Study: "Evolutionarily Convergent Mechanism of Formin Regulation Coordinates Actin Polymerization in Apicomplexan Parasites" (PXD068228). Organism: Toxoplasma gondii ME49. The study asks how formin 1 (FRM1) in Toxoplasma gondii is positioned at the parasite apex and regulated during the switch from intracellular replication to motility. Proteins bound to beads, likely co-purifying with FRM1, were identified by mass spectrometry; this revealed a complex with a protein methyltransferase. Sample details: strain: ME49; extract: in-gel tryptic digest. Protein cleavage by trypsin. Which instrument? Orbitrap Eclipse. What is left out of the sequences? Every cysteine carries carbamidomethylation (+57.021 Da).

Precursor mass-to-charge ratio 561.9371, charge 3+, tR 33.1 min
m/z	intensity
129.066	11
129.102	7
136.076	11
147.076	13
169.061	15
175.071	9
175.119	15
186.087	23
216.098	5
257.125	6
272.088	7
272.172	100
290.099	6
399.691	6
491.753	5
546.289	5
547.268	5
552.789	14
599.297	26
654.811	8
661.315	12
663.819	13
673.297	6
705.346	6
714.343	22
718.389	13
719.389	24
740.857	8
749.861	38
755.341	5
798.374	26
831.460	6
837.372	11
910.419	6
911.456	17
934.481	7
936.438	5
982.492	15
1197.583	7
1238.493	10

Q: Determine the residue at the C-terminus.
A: R = arginine.

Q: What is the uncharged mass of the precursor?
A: 1682.789 Da. Working: subtract the proton mass 1.00728 from the m/z, then multiply by 3.

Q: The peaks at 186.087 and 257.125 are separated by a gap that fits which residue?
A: Gap: 71.038 | Match: alanine (A) | Residue mass: 71.037

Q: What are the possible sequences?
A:
#1 GQATESQALHDELER (0.99)

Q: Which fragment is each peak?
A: 169.061 -> b2-NH3; 175.119 -> y1; 186.087 -> b2; 216.098 -> internal-SQ; 257.125 -> b3; 399.691 -> y6^2; 491.753 -> y8^2; 546.289 -> y4; 547.268 -> y9-NH3^2; 599.297 -> y10^2; 654.811 -> y11-H2O^2; 661.315 -> y5; 663.819 -> y11^2; 714.343 -> y12^2; 740.857 -> y13-H2O^2; 749.861 -> y13^2; 755.341 -> b14^2; 798.374 -> y6; 911.456 -> y7; 982.492 -> y8; 1197.583 -> y10

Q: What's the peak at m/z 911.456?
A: At m/z 911.456 the ion is y7, which denotes the last 7 residues (LHDELER), charge 1+.